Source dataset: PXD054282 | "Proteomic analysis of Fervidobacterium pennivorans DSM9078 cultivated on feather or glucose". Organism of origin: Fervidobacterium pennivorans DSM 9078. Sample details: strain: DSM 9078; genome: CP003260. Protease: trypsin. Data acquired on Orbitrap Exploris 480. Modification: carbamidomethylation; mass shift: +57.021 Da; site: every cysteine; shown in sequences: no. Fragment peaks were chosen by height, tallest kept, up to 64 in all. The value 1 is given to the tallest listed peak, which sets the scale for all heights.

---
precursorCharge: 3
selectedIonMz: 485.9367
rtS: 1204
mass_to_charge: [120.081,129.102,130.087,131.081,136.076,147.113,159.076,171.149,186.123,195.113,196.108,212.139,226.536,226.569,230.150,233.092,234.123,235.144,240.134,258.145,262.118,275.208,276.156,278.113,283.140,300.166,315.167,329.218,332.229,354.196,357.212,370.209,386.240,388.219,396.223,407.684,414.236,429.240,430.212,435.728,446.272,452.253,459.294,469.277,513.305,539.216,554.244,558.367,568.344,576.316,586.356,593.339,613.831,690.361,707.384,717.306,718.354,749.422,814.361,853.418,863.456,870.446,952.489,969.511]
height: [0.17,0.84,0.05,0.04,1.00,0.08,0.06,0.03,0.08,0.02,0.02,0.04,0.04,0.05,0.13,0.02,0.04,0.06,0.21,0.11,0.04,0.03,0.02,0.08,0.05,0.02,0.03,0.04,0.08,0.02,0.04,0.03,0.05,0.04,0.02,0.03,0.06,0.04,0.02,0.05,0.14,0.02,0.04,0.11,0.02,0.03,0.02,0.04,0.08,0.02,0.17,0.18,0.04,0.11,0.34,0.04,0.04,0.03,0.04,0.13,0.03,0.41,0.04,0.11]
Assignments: 147.113 y1; 275.208 y2; 332.229 y3; 446.272 y4; 593.339 y5; 707.384 y6; 354.196 y6^2+; 870.446 y7; 435.728 y7^2+; 969.511 y8; 613.831 y11^2+; 452.253 y12^3+; 230.150 b2; 388.219 b4; 586.356 b6; 749.422 b7; 863.456 b8; 129.102 y1-H2O; 130.087 y1-NH3; 429.240 y4-NH3; 576.316 y5-NH3; 690.361 y6-NH3; 853.418 y7-NH3; 952.489 y8-NH3; 212.139 b2-H2O; 370.209 b4-H2O; 469.277 b5-H2O; 235.144 b5-H2O^2+; 568.344 b6-H2O; 131.081 int GT-CO; 159.076 int GT; 186.123 int KG; 234.123 int NF-CO; 240.134 int GTV-H2O; 258.145 int GTV; 262.118 int NF; 278.113 int YN; 300.166 int NGK; 357.212 int GTVV; 386.240 int KGTV; 120.081 immonium F; 136.076 immonium Y
Suggested sequence: TKGTVVYNFNGKK
Reliability: 0.99
PTMs: none
Calculated monoisotopic mass: 1454.7882 Da
Mass error: +0.1 ppm
Explained intensity: 88%
Backbone bonds with an ion: 11 of 12
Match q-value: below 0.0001
Order not shown by the fragments: G3-T4